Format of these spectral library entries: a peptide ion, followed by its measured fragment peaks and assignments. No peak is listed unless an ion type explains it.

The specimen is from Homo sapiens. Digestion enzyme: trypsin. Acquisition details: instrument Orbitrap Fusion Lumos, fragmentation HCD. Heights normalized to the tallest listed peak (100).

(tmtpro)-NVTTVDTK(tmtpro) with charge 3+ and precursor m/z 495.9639
173.128;26 <internal VT-CO>
185.092;13 <internal TT-H2O>
189.087;5 <internal DT-CO>
201.123;6 <internal VT>
203.102;3 <internal TT>
215.102;7 <internal VD>
217.081;5 <internal DT>
267.682;5 <y2-H2O++>
276.687;5 <y2++>
305.214;15 <intact tag>
316.150;4 <internal TVD>
325.196;11 <y3-H2O++>
391.265;3 <a1>
419.257;100 <b1>
451.320;70 <y1>
490.331;19 <a2>
518.326;73 <b2>
534.356;3 <y2-H2O>
552.368;64 <y2>
591.381;3 <a3>
601.364;35 <b3-H2O>
619.373;41 <b3>
649.384;36 <y3-H2O>
667.395;90 <y3>
692.427;8 <a4>
702.411;65 <b4-H2O>
720.421;48 <b4>
748.453;7 <y4-H2O>
766.464;13 <y4>
819.487;3 <b5>
849.497;4 <y5-H2O>
867.510;9 <y5>
934.512;4 <b6>
Est. probability: 0.99

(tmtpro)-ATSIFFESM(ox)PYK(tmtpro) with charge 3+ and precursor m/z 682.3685
120.081;57 <imm(F)>
136.076;1 <imm(Y)>
217.064;1 <internal SM(ox)-H2O>
233.128;9 <internal PY-CO>
235.075;4 <internal SM(ox)>
249.123;2 <internal FE-CO>
261.123;2 <internal PY>
267.149;7 <internal FF-CO>
277.118;10 <internal FE>
295.144;5 <internal FF>
305.214;4 <intact tag>
346.107;3 <internal ESM(ox)-H2O>
346.140;14 <internal FES-H2O>
356.222;22 <y3++>
364.118;1 <internal ESM(ox)>
364.150;2 <internal FES>
376.252;6 <b1>
397.741;5 <y4-CH4SO++>
424.187;2 <internal FFE>
429.740;3 <y4++>
451.321;42 <y1>
477.300;5 <b2>
546.322;7 <b3-H2O>
564.332;24 <b3>
614.384;24 <y2>
649.421;9 <a4>
659.405;10 <b4-H2O>
661.036;13 <precursor-CH4SO+++>
677.416;65 <b4>
693.426;2 <y3-H2O>
711.437;100 <y3>
794.474;4 <y4-CH4SO>
796.489;6 <a5>
806.473;1 <b5-H2O>
824.484;81 <b5>
858.472;3 <y4>
881.504;4 <y5-CH4SO>
943.557;3 <a6>
945.505;3 <y5>
971.552;16 <b6>
1010.546;1 <y6-CH4SO>
1072.599;2 <a7>
1074.545;1 <y6>
1100.595;11 <b7>
1169.616;8 <b8-H2O>
1187.627;6 <b8>
1316.649;2 <b9-H2O>
Est. probability: 0.99